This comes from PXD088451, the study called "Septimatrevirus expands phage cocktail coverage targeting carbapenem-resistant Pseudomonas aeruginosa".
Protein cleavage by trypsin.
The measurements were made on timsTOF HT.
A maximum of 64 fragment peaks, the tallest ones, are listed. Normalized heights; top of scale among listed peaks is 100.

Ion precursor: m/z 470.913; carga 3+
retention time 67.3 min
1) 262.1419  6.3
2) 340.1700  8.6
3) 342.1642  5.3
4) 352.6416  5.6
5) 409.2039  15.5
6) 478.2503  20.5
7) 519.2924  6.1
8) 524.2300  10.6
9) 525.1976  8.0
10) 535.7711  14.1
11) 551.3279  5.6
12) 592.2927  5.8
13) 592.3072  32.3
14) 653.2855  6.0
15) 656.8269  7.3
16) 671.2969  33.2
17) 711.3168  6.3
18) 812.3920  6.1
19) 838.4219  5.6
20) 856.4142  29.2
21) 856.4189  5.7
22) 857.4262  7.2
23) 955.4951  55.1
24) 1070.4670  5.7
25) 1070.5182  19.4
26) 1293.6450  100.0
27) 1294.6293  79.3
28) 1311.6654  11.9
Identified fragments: 262.1419 -> y2, 409.2039 -> y3, 524.2300 -> y4, 671.2969 -> y5, 856.4189 -> y6, 955.4951 -> y7, 478.2503 -> y7 2+, 1070.5182 -> y8, 535.7711 -> y8 2+, 592.3072 -> y9 2+, 1311.6654 -> y10, 653.2855 -> y5-H2O, 838.4219 -> y6-H2O, 1293.6450 -> y10-H2O, 1294.6293 -> y10-NH3, 525.1976 -> internal FDFD
Proposed peptides:
1. VQLDVK[Carbamidomethyl]FDFDK: strong
PTMs: carbamidomethylation on K6
Cleavages seen: 9 of 10
Observed mass: 1409.717 Da